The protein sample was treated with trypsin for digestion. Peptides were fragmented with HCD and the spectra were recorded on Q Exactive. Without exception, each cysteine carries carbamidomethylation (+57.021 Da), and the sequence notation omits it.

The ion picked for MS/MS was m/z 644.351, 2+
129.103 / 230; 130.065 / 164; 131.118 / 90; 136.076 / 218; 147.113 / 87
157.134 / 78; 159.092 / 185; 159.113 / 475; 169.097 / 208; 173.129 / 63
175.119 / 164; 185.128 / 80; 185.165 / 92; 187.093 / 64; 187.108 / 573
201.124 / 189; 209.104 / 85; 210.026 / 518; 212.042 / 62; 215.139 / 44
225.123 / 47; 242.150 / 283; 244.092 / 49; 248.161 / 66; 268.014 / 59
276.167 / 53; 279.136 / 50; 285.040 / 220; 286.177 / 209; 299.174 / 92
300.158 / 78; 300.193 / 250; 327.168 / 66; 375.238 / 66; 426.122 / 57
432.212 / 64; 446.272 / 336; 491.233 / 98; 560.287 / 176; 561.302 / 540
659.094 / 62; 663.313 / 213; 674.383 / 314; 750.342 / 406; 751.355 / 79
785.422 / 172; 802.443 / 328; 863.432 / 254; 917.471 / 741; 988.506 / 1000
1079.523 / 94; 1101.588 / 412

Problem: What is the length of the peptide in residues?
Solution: The peptide has 12 residues.

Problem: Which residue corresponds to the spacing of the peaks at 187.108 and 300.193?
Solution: The residue matching the gap of 113.085 is leucine or isoleucine (L/I), residue mass 113.084.

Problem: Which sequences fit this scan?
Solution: SVLADQIDAVTR 0.99

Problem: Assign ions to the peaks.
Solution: int(LA-CO) = 157.134; a2 = 159.113; b2-H2O = 169.097; int(VT-CO) = 173.129; y1 = 175.119; int(LA) = 185.128; b2 = 187.108; int(VT) = 201.124; int(QI) = 242.150; int(DQ) = 244.092; y2 = 276.167; int(LAD) = 300.158; b3 = 300.193; y3 = 375.238; y4 = 446.272; y5 = 561.302; y6 = 674.383; y7-NH3 = 785.422; y7 = 802.443; y8 = 917.471; y9 = 988.506; y10 = 1101.588

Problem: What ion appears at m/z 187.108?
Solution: Ion b2 is the peak at m/z 187.108: the first 2 residues (SV), charge 1+.

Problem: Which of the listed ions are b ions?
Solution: b2 and b3.

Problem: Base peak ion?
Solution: The peak at m/z 988.506 is the ion y9, which here means the last 9 residues (ADQIDAVTR), charge 1+.